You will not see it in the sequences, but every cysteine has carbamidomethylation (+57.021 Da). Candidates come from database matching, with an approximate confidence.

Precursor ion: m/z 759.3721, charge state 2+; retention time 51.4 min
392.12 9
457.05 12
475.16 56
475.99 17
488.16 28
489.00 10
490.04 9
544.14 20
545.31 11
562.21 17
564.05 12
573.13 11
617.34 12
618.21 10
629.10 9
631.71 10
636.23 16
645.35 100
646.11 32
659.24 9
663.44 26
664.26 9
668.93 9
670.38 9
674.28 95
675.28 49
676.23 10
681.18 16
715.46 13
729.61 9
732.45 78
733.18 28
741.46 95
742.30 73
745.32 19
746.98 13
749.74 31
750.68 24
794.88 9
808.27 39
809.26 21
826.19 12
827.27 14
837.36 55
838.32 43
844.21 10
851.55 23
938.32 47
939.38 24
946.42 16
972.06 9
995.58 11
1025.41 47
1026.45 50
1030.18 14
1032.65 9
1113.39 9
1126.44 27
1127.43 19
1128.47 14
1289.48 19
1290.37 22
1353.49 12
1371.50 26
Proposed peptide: EVYTSTYGEDLLK (very strong, 99%)
Mods: none
Chemical formula: C68H104N14O25
Share of listed intensity explained: 45%
Order not shown by the fragments: E1-V2, D10-L12
Labelled peaks:
y11(2+)	645.35
y6	674.28
b4-H2O	475.16
y7	837.36
y6+i	675.28
y8	938.32
y9	1025.41
y4	488.16
y10	1126.44
b12	1371.50
y8+i	939.38
y11	1289.48
y10+i	1127.43
b4-H2O+i	475.99
b5-H2O	562.21
b6	681.18
b9	1030.18
b12-H2O	1353.49
y5	617.34
b7-H2O	826.19
y4+i	489.00
b7	844.21
b3	392.12

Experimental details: Peptides were generated by digestion with trypsin. Method used for fragmentation: CID. The fragment scans are low resolution (about ±0.5 m/z).